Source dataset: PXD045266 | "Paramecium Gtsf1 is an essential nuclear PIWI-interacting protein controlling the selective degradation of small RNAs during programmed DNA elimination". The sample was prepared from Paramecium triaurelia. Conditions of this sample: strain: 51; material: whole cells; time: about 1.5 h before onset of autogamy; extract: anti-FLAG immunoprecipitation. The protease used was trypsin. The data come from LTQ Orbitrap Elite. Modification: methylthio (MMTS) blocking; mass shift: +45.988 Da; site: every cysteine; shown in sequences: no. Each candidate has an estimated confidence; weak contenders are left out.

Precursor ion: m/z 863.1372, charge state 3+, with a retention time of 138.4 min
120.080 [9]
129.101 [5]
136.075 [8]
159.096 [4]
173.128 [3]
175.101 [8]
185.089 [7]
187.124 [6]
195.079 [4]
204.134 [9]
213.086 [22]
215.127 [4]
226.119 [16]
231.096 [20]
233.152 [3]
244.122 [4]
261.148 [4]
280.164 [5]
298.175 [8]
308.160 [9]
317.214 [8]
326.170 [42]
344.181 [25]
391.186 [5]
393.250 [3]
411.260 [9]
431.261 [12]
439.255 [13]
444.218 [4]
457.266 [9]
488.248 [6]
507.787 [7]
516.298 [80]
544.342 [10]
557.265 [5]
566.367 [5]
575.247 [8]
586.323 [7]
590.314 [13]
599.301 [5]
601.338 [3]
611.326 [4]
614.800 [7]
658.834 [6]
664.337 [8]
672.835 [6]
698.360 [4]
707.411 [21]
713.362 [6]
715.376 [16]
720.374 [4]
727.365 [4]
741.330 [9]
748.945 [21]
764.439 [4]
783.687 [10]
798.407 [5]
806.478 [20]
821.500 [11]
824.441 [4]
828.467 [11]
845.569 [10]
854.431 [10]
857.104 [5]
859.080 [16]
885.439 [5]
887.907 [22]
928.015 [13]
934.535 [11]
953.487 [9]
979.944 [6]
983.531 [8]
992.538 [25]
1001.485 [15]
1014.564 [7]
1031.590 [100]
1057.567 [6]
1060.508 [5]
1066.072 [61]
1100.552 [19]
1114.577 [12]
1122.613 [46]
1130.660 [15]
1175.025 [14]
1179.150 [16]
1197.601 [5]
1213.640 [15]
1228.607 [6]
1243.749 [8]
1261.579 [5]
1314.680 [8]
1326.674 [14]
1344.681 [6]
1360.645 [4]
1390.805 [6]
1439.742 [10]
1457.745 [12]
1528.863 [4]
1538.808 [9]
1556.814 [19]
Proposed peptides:
1. ETILFENVNHFLVPQVYLNIGK (99%)
Formula: C122H187N29O33; Precursor error: +2.0 ppm; Cleavages seen: 17 of 21; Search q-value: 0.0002; Protein match: Uncharacterized protein (POCTA_138.1.T1560028, A0A8S1YLJ1); Location: 2431-2452; Measured neutral mass: 2586.390 Da; Order not shown by the fragments: E1-T2, N7-N9, G21-K22
Identified fragments: 120.080 imm(F), 129.101 y1-18, 136.075 imm(Y), 204.134 y2, 213.086 b2-18, 226.119 int PQ, 231.096 b2, 317.214 y3, 326.170 b3-18, 344.181 b3, 431.261 y4, 439.255 b4-18, 457.266 b4, 488.248 int PQVY, 507.787 y9-17^2+, 516.298 y9^2+, 544.342 y5, 586.323 b5-18, 599.301 b10^2+, 601.338 int PQVYL, 672.835 b11^2+, 707.411 y6, 715.376 b6-18, 720.374 b12-18^2+, 764.439 y13^2+, 806.478 y7, 928.015 y16^2+, 934.535 y8, 983.531 y17-18^2+, 992.538 y17^2+, 1014.564 y9-17, 1031.590 y9, 1057.567 y18-17^2+, 1066.072 y18^2+, 1122.613 y19^2+, 1130.660 y10, 1179.150 y20^2+, 1197.601 b10, 1243.749 y11, 1390.805 y12, 1439.742 b12-18, 1457.745 b12, 1538.808 b13-18, 1556.814 b13